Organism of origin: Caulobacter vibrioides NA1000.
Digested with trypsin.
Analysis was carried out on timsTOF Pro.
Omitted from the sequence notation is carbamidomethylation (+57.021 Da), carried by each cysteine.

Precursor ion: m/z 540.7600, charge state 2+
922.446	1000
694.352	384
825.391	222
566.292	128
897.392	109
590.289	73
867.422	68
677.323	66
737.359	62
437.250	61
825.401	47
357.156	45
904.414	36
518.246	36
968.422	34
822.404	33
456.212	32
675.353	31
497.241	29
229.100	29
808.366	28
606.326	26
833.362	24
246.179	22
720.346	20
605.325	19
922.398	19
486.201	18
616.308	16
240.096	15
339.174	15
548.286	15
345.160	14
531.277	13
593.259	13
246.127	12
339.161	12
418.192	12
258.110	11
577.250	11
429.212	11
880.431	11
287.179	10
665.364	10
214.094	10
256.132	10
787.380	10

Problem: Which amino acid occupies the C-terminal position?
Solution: Arginine, R.

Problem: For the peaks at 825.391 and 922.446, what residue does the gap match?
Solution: Observed difference: 97.055. Matching residue: proline (P). Residue mass: 97.053.

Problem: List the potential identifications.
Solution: SAPMQEVYR, confident

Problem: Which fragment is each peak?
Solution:
- int. PM, 229.10
- int. QE-H2O, 240.10
- b3+, 256.13
- int. QE, 258.11
- y5-NH3++, 339.16
- int. PMQ, 357.16
- y3+, 437.25
- int. PMQE, 486.20
- y8++, 497.24
- y4-H2O+, 548.29
- y4+, 566.29
- y5-NH3+, 677.32
- y5+, 694.35
- y6-NH3+, 808.37
- y6+, 825.39
- y7+, 922.45

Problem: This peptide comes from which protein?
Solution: DNA-binding transcriptional regulator NtrC (ntrC, A0A0H3C8A1), residues 148 to 156.

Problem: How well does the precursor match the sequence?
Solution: Since the calculated m/z is 540.7608, the error works out to -1.4 ppm.